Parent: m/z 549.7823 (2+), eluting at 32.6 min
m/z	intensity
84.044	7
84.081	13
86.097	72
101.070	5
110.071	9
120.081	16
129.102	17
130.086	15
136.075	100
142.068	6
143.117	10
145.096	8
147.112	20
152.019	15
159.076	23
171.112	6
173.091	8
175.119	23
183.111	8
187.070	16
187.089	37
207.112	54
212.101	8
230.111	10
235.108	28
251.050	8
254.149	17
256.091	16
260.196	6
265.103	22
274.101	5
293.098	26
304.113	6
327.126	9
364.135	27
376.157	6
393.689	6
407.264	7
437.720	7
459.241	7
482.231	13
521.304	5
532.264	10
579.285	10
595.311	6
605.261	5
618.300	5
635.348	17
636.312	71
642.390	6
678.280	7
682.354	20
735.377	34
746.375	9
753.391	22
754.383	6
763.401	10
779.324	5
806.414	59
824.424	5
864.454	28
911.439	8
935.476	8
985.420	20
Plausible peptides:
  YATQNNFLK: 0.99
PTMs: none; Formula: C50H75N13O15; Precursor error: -0.5 ppm; Intensity explained: 40%
Fragment annotation: 84.044 Q-NH3 immonium; 84.081 K-NH3 immonium; 86.097 L/I immonium; 101.070 Q immonium; 120.081 F immonium; 129.102 y1-H2O; 130.086 y1-NH3; 136.075 Y immonium; 147.112 y1; 207.112 a2; 235.108 b2; 260.196 y2; 376.157 int NNF; 407.264 y3; 459.241 y8-H2O(2+); 521.304 y4; 635.348 y5; 746.375 y6-NH3; 763.401 y6; 864.454 y7

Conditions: Source species: Maribacter sp. MAR_2009_72. enzyme=trypsin. Peptides were fragmented with HCD and the spectra were recorded on Q Exactive HF.